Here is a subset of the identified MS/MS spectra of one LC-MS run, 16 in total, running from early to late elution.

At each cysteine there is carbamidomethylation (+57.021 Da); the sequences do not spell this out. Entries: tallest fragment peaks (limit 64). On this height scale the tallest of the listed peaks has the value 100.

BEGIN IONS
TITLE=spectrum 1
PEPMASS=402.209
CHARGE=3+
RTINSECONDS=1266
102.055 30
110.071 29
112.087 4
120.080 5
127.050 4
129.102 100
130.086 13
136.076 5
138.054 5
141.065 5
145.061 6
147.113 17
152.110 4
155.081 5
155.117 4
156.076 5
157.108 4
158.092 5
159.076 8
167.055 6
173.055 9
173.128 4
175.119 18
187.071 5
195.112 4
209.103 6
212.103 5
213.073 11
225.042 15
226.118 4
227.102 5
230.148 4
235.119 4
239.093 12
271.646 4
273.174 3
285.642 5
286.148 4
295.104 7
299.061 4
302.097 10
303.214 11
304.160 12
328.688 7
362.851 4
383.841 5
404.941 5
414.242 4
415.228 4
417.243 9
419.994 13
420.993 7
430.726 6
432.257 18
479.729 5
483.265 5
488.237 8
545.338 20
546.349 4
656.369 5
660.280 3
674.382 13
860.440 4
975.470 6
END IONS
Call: TKDGEELERK - 0.99
Ions assigned: y1 at 147.113, y2 at 303.214, y2++ at 152.110, y3 at 432.257, y4 at 545.338, y4++ at 273.174, y5 at 674.382, y7 at 860.440, y7++ at 430.726, y8 at 975.470, y8++ at 488.237, b2 at 230.148, b6 at 660.280, y1-H2O at 129.102, y1-NH3 at 130.086, y3-H2O at 414.242, y3-NH3 at 415.228, y5-H2O at 656.369, y5-H2O++ at 328.688, y8-NH3++ at 479.729, int(DGE) at 302.097, imm. E at 102.055, imm. R-NH3 at 112.087

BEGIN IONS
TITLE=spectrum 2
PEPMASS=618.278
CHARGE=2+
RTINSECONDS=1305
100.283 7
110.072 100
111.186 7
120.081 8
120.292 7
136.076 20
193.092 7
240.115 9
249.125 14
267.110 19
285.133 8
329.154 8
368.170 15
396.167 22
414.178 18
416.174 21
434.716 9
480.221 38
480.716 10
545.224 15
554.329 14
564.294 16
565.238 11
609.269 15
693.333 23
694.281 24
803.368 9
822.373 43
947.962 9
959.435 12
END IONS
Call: EFHEETCRK - 0.99
Ions assigned: y4 at 564.294, y5 at 693.333, y6 at 822.373, y7 at 959.435, y7++ at 480.221, b3 at 414.178, b8++ at 545.224, b3-H2O at 396.167, a2 at 249.125, p-H2O++ at 609.269, int(HE) at 267.110, int(FH) at 285.133, imm. H at 110.072, imm. F at 120.081

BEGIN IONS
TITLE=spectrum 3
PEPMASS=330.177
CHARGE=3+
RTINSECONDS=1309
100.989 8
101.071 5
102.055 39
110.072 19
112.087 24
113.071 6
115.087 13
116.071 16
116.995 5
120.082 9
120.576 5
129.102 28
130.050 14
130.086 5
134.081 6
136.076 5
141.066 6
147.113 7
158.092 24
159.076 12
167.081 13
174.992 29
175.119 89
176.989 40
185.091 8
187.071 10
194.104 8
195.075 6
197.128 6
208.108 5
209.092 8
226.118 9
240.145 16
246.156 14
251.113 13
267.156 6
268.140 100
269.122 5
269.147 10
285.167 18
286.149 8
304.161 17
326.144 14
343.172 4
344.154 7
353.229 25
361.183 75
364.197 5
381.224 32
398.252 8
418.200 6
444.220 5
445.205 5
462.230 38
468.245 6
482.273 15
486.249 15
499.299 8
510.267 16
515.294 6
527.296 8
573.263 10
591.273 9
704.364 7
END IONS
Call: QRLETGER - 0.99
Ions assigned: y1 at 175.119, y2 at 304.161, y3 at 361.183, y4 at 462.230, y5 at 591.273, y6 at 704.364, b2 at 285.167, b3 at 398.252, b4 at 527.296, y1-NH3 at 158.092, y2-H2O at 286.149, y3-H2O at 343.172, y3-NH3 at 344.154, y4-H2O at 444.220, y4-NH3 at 445.205, y5-H2O at 573.263, b2-H2O at 267.156, b2-NH3 at 268.140, b2-H2O++ at 134.081, b3-NH3 at 381.224, b4-NH3 at 510.267, a1 at 101.071, a4 at 499.299, int(TG-H2O) at 141.066, int(TG) at 159.076, int(GE) at 187.071, imm. E at 102.055, imm. R-NH3 at 112.087

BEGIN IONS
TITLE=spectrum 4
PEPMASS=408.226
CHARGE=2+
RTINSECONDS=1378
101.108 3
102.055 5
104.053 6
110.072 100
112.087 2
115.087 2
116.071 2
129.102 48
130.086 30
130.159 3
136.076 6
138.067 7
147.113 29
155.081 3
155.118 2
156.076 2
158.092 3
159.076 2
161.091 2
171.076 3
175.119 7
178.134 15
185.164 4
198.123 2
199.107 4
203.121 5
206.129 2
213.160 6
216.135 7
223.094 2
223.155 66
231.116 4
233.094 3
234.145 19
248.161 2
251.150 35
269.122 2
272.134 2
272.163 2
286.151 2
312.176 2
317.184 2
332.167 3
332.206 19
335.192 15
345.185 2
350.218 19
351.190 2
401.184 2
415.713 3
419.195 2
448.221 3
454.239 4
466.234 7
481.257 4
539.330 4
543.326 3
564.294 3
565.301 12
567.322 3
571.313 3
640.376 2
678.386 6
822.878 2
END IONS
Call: HIVMTSK - 0.99
Ions assigned: y1 at 147.113, y2 at 234.145, y3 at 335.192, y4 at 466.234, y5 at 565.301, y6 at 678.386, b2 at 251.150, b3 at 350.218, b4 at 481.257, y1-H2O at 129.102, y1-NH3 at 130.086, y2-H2O at 216.135, y3-H2O at 317.184, y4-H2O at 448.221, b3-H2O at 332.206, b5-H2O at 564.294, a2 at 223.155, int(IV-CO) at 185.164, int(VM-CO) at 203.121, int(IV) at 213.160, int(VM) at 231.116, int(MT) at 233.094, int(VMTS) at 419.195, imm. K at 101.108, imm. M at 104.053, imm. H at 110.072

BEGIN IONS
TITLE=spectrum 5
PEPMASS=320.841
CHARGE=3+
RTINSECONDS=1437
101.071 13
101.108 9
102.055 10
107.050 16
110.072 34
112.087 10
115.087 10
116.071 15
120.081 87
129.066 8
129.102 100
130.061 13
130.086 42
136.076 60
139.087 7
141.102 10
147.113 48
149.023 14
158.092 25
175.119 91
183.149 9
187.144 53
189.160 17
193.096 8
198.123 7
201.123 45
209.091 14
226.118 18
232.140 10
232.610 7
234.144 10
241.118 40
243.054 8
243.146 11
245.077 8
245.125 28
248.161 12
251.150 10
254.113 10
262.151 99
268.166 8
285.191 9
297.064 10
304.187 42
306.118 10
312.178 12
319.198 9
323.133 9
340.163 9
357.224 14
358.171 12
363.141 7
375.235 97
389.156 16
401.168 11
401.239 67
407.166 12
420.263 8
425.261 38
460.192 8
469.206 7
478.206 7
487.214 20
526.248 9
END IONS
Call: NKDEVISR - 0.99
Ions assigned: y1 at 175.119, y2 at 262.151, y3 at 375.235, b2 at 243.146, b3 at 358.171, b4 at 487.214, y1-NH3 at 158.092, y2-NH3 at 245.125, y3-H2O at 357.224, b2-NH3 at 226.118, b3-H2O at 340.163, b4-H2O at 469.206, imm. K at 101.108, imm. E at 102.055, imm. R-NH3 at 112.087

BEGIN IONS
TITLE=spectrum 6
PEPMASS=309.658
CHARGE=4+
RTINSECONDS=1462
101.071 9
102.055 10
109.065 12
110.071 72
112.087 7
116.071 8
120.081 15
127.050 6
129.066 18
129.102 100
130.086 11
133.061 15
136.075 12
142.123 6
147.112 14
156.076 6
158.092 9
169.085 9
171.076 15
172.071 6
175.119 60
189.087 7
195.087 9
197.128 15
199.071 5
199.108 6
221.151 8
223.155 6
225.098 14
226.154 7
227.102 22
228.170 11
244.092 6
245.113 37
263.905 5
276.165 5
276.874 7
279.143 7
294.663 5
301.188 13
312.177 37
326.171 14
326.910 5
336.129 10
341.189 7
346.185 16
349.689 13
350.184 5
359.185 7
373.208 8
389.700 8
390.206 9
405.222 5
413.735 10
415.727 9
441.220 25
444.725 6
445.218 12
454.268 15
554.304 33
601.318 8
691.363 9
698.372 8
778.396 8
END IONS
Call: LTDQSHIEHR - 0.99
Ions assigned: y1 at 175.119, y2 at 312.177, y3 at 441.220, y4 at 554.304, y5 at 691.363, y5++ at 346.185, y6 at 778.396, y6++ at 389.700, y1-NH3 at 158.092, y7-H2O++ at 444.725, y7-NH3++ at 445.218, b2-H2O at 197.128, imm. Q at 101.071, imm. E at 102.055, imm. H at 110.071, imm. R-NH3 at 112.087

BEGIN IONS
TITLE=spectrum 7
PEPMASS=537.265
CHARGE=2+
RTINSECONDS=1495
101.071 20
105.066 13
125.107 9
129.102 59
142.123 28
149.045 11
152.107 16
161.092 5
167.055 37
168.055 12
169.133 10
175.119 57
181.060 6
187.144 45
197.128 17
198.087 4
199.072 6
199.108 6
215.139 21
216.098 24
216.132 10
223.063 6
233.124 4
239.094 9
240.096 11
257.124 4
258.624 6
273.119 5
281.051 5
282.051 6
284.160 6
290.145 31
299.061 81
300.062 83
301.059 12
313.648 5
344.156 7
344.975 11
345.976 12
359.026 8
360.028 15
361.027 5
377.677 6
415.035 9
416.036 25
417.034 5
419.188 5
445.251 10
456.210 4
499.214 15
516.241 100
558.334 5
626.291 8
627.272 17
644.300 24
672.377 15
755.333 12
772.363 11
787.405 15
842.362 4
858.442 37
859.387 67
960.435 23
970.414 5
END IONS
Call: LTSQQPEDR - 0.99
Ions assigned: y1 at 175.119, y2 at 290.145, y3 at 419.188, y4 at 516.241, y4++ at 258.624, y5 at 644.300, y6 at 772.363, y7 at 859.387, y8 at 960.435, b2 at 215.139, y2-NH3 at 273.119, y4-NH3 at 499.214, y5-H2O at 626.291, y5-NH3 at 627.272, y5-H2O++ at 313.648, y6-NH3 at 755.333, y6-H2O++ at 377.677, y7-NH3 at 842.362, b2-H2O at 197.128, b3-H2O at 284.160, a2 at 187.144, int(SQ-H2O) at 198.087, int(SQ) at 216.098, int(QQ) at 257.124, int(SQQ) at 344.156, imm. Q at 101.071

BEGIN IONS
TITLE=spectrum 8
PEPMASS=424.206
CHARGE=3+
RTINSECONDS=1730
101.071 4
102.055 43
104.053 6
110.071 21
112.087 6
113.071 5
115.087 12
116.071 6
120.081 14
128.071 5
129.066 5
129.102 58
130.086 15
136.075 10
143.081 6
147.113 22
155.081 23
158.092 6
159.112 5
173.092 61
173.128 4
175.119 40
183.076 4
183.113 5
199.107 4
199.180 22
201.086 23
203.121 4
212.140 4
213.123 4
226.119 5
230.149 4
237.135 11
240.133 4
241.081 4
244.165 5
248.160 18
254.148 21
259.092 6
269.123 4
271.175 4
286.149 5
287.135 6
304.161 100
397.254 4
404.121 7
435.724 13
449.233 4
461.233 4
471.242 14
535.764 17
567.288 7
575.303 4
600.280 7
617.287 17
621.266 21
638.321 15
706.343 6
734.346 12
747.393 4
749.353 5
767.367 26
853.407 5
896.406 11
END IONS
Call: AEEAPRPTDER - 0.99
Ions assigned: y1 at 175.119, y2 at 304.161, y5 at 617.287, y7++ at 435.724, y8++ at 471.242, y9++ at 535.764, y10++ at 600.280, b2 at 201.086, y1-NH3 at 158.092, y2-H2O at 286.149, y2-NH3 at 287.135, y7-NH3 at 853.407, b2-H2O at 183.076, b7-NH3 at 734.346, a2 at 173.092, int(PRPTD) at 567.288, imm. E at 102.055, imm. R-NH3 at 112.087

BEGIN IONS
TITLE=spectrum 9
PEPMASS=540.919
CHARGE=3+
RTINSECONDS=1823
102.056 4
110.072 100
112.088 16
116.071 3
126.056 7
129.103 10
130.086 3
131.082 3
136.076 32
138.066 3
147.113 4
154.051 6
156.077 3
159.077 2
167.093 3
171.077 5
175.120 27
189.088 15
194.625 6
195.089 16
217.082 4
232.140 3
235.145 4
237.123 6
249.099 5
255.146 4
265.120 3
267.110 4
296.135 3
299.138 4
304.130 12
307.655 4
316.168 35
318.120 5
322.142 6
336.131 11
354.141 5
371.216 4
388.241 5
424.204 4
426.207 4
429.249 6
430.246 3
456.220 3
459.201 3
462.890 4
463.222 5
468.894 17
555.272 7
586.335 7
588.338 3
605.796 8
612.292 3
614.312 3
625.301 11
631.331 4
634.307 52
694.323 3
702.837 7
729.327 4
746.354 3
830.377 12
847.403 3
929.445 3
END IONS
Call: SEHGTYVTDNEGRR - 0.99
Ions assigned: y1 at 175.120, y3 at 388.241, y3++ at 194.625, y5 at 631.331, y5++ at 316.168, y6 at 746.354, y7 at 847.403, y7++ at 424.204, y9++ at 555.272, y10++ at 605.796, y11++ at 634.307, y12++ at 702.837, y12+++ at 468.894, b2 at 217.082, b3 at 354.141, y3-NH3 at 371.216, y5-NH3++ at 307.655, y6-NH3 at 729.327, y7-NH3 at 830.377, y8-NH3 at 929.445, y11-H2O++ at 625.301, y12-NH3++ at 694.323, b3-H2O at 336.131, a2 at 189.088, int(GT-CO) at 131.082, int(GT) at 159.077, int(HG-CO) at 167.093, int(HG) at 195.089, int(TY-CO) at 237.123, int(EH-H2O) at 249.099, int(TY) at 265.120, int(EH) at 267.110, int(HGT) at 296.135, int(GTY-H2O) at 304.130, int(GTY) at 322.142, int(HGTY) at 459.201, imm. E at 102.056, imm. H at 110.072, imm. R-NH3 at 112.088, imm. Y at 136.076

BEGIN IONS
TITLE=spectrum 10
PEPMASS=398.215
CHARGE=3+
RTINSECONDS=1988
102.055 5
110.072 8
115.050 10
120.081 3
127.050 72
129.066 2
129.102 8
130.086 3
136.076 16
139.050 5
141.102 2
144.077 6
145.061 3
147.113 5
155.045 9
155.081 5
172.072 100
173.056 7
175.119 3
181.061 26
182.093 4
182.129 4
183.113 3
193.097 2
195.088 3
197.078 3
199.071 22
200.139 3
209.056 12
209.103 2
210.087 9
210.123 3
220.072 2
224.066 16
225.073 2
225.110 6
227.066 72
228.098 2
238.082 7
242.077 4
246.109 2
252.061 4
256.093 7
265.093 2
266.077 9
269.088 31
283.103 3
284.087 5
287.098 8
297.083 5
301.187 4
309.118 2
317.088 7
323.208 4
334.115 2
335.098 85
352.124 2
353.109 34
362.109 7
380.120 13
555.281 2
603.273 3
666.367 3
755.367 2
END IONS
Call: QVIPAEEHAAK - 0.90
Ions assigned: y1 at 147.113, y5 at 555.281, y7 at 755.367, y1-H2O at 129.102, y1-NH3 at 130.086, b2-H2O at 210.123, b3-H2O at 323.208, a2 at 200.139, imm. E at 102.055, imm. H at 110.072

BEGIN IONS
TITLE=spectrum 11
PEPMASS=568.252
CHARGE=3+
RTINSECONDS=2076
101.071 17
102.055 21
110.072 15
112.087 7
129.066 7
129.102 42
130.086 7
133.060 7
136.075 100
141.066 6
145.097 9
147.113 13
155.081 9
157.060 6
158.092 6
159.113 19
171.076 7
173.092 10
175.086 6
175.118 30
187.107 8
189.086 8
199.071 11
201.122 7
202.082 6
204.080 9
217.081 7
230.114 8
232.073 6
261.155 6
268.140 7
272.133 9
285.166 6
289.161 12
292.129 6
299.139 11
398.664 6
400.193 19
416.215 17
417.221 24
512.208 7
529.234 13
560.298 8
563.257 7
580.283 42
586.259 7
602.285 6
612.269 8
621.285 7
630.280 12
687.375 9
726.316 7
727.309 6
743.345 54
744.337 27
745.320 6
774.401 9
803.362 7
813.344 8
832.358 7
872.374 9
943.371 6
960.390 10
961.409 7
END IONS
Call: QRDETNSEYYQNR - 0.99
Ions assigned: y1 at 175.118, y2 at 289.161, y3 at 417.221, y4 at 580.283, y5 at 743.345, b2 at 285.166, b3 at 400.193, b4 at 529.234, b5 at 630.280, b8 at 960.390, y1-NH3 at 158.092, y2-NH3 at 272.133, y4-NH3 at 563.257, b2-NH3 at 268.140, b4-NH3 at 512.208, b5-H2O at 612.269, b6-H2O at 726.316, b7-H2O at 813.344, b8-NH3 at 943.371, a1 at 101.071, a5 at 602.285, int(SE-CO) at 189.086, int(SE-H2O) at 199.071, int(NS) at 202.082, int(SE) at 217.081, int(YQ) at 292.129, imm. E at 102.055, imm. R-NH3 at 112.087, imm. Y at 136.075

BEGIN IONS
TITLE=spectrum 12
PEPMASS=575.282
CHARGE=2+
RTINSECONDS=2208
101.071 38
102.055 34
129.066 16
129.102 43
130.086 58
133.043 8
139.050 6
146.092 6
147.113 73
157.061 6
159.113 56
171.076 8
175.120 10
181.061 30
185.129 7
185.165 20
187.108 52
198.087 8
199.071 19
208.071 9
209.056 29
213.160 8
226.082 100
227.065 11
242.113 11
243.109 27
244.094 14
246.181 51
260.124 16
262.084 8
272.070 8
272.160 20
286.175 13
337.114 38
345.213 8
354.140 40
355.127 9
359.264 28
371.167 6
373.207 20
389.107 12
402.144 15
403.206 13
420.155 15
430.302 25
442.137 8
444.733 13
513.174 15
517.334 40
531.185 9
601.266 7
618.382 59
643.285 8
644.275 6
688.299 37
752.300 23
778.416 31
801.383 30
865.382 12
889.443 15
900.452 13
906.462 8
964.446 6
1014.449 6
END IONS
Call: ENQCTSALVK - 0.99
Ions assigned: y1 at 147.113, y2 at 246.181, y3 at 359.264, y4 at 430.302, y5 at 517.334, y6 at 618.382, y7 at 778.416, b2 at 244.094, y1-H2O at 129.102, y1-NH3 at 130.086, y8-NH3 at 889.443, y8-H2O++ at 444.733, b2-H2O at 226.082, b2-NH3 at 227.065, b3-H2O at 354.140, b3-NH3 at 355.127, a1 at 102.055, int(AL) at 185.129, int(LV-CO) at 185.165, int(LV) at 213.160, int(TSA-H2O) at 242.113, int(NQ) at 243.109, int(TSA) at 260.124, int(CT) at 262.084, int(SAL) at 272.160, int(TSAL) at 373.207, int(CTSA) at 420.155, imm. Q at 101.071, imm. C(cam) at 133.043

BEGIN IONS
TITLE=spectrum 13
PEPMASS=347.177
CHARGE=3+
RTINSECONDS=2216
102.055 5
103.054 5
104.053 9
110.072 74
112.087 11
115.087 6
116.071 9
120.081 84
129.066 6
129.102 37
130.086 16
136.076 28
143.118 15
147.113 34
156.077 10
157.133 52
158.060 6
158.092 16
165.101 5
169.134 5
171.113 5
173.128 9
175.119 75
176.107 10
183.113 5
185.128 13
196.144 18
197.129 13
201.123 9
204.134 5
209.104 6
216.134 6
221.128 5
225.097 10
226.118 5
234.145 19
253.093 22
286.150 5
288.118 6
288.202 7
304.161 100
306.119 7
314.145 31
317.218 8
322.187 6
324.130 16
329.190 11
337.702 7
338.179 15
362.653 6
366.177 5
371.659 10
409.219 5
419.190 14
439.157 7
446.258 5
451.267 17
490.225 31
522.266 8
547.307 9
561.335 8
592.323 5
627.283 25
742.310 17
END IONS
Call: LALDHADER - 0.99
Ions assigned: y1 at 175.119, y2 at 304.161, y3 at 419.190, y4 at 490.225, y5 at 627.283, y5++ at 314.145, y6 at 742.310, y6++ at 371.659, b2 at 185.128, y1-NH3 at 158.092, y2-H2O at 286.150, y6-H2O++ at 362.653, a2 at 157.133, int(HA) at 209.104, int(DH-CO) at 225.097, int(DH) at 253.093, int(DHA) at 324.130, int(LDH) at 366.177, int(DHAD) at 439.157, imm. E at 102.055, imm. H at 110.072, imm. R-NH3 at 112.087

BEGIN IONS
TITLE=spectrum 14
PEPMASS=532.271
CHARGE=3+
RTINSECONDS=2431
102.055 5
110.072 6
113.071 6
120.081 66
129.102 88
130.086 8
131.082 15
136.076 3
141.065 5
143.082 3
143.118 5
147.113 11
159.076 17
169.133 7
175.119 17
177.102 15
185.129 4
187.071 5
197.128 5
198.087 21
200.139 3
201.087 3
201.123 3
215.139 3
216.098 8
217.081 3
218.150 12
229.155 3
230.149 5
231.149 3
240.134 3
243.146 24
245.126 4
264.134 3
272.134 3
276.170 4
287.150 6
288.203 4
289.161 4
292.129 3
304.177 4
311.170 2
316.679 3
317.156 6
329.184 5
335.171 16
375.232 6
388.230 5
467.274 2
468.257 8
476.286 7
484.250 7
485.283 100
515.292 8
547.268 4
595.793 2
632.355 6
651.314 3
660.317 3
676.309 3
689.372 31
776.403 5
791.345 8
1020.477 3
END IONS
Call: FKEGITKDEAEEAK - 0.99
Ions assigned: y1 at 147.113, y2 at 218.150, y5 at 547.268, y6 at 676.309, y7 at 791.345, y9 at 1020.477, y11++ at 595.793, y12++ at 660.317, b2 at 276.170, y1-H2O at 129.102, y1-NH3 at 130.086, y2-H2O at 200.139, y2-NH3 at 201.123, y3-H2O at 329.184, y12-H2O++ at 651.314, imm. E at 102.055, imm. F at 120.081

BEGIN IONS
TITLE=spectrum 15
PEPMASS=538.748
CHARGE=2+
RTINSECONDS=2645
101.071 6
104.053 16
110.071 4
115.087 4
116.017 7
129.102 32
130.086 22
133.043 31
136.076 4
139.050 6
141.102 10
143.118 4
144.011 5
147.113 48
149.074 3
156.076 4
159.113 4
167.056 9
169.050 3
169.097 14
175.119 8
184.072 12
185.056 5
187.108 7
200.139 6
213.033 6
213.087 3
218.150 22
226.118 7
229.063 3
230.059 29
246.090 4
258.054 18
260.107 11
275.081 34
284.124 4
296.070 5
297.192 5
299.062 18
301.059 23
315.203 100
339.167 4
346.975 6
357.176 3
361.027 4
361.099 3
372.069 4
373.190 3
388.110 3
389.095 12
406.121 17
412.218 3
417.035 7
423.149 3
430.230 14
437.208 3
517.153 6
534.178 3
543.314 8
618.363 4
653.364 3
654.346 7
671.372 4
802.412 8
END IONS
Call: CNMQIDPAK - 0.99
Ions assigned: y1 at 147.113, y2 at 218.150, y3 at 315.203, y4 at 430.230, y5 at 543.314, y6 at 671.372, y7 at 802.412, b2 at 275.081, b3 at 406.121, b4 at 534.178, y1-H2O at 129.102, y1-NH3 at 130.086, y2-H2O at 200.139, y3-H2O at 297.192, y4-H2O at 412.218, y6-H2O at 653.364, y6-NH3 at 654.346, b2-NH3 at 258.054, b3-H2O at 388.110, b3-NH3 at 389.095, b4-NH3 at 517.153, a1 at 133.043, int(PA-CO) at 141.102, int(PA) at 169.097, int(DP) at 213.087, int(NM) at 246.090, int(MQ) at 260.107, int(DPA) at 284.124, int(QID) at 357.176, int(MQI) at 373.190, imm. Q at 101.071, imm. M at 104.053

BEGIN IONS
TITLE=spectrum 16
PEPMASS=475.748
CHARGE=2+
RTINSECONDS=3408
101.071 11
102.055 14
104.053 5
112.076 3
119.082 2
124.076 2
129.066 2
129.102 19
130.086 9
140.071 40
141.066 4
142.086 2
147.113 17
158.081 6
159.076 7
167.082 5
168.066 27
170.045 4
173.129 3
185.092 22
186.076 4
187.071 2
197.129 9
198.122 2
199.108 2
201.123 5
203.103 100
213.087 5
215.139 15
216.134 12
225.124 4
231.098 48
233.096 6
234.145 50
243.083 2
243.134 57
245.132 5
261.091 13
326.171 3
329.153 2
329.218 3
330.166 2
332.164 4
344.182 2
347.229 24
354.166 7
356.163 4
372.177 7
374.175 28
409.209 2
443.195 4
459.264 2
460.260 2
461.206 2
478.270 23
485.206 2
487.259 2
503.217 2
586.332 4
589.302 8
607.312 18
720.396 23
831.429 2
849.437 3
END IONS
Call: TEIEMLSK - 0.95; TELEMLSK - 0.05
Ions assigned for the leading candidate: y1 at 147.113, y2 at 234.145, y3 at 347.229, y4 at 478.270, y5 at 607.312, y6 at 720.396, y7 at 849.437, b2 at 231.098, b3 at 344.182, y1-H2O at 129.102, y1-NH3 at 130.086, y2-H2O at 216.134, y3-H2O at 329.218, y4-H2O at 460.260, y5-H2O at 589.302, y7-H2O at 831.429, b2-H2O at 213.087, b3-H2O at 326.171, a2 at 203.103, int(LS-CO) at 173.129, int(LS) at 201.123, int(EI-CO) at 215.139, int(EI-H2O) at 225.124, int(EM-CO) at 233.096, int(EI) at 243.134, int(ML) at 245.132, int(EM) at 261.091, int(MLS) at 332.164, int(EIE-H2O) at 354.166, int(IEM-H2O) at 356.163, int(EIE) at 372.177, int(IEM) at 374.175, int(EMLS) at 461.206, int(IEML) at 487.259, int(EIEM) at 503.217, imm. E at 102.055, imm. M at 104.053

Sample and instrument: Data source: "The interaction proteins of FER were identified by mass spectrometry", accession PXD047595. The material is from Arabidopsis thaliana. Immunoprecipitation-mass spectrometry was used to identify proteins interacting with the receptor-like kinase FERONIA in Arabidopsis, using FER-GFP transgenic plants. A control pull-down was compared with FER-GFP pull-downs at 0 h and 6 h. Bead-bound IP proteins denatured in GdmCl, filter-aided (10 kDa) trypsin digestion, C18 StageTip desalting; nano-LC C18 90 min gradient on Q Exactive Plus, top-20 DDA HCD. Sample conditions: genotype: FER-GFP transgenic; treatment: FER-GFP pull-down. The protease here was trypsin. Fragmentation was carried out by HCD, with Q Exactive Plus as the instrument.